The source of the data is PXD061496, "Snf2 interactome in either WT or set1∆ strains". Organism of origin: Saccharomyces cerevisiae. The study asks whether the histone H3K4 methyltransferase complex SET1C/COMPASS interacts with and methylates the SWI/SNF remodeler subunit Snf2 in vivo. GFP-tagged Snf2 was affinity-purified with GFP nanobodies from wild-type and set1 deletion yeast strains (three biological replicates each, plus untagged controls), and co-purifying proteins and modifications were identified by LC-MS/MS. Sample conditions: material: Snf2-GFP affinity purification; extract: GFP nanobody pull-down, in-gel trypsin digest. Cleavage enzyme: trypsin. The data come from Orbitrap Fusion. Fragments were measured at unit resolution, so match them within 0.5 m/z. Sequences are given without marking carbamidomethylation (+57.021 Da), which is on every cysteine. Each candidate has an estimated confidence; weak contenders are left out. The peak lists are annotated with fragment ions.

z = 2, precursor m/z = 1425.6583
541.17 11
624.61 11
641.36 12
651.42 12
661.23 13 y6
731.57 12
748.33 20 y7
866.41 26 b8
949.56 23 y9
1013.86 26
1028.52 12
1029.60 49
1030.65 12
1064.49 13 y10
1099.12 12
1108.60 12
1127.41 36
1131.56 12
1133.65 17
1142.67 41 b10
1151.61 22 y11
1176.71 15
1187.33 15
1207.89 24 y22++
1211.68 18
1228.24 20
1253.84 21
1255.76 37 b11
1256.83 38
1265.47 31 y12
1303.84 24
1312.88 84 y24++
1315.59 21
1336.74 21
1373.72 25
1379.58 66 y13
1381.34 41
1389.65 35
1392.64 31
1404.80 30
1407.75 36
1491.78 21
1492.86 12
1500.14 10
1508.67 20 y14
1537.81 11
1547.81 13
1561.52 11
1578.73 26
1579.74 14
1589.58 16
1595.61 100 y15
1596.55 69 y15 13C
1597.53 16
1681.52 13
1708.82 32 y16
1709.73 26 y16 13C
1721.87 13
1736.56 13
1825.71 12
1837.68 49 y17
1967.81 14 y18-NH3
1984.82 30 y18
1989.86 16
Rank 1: ILPLSNEVFEISENNSDSNSNNN(deam)GNK
Match confidence: 0.65
Lower-ranked matches: ILPLSNEVFEISENNSDSNSNNNGN(deam)K (prob. 0.10); ILPLSNEVFEISENNSDSNSNN(deam)NGNK (prob. 0.10); ILPLSNEVFEISENNSDSNSN(deam)NNGNK (prob. 0.10)
Source protein: SWI/SNF chromatin-remodeling complex subunit SWI1 (SWI1, P09547)
Location: 1154-1179
Protein's organism: Saccharomyces cerevisiae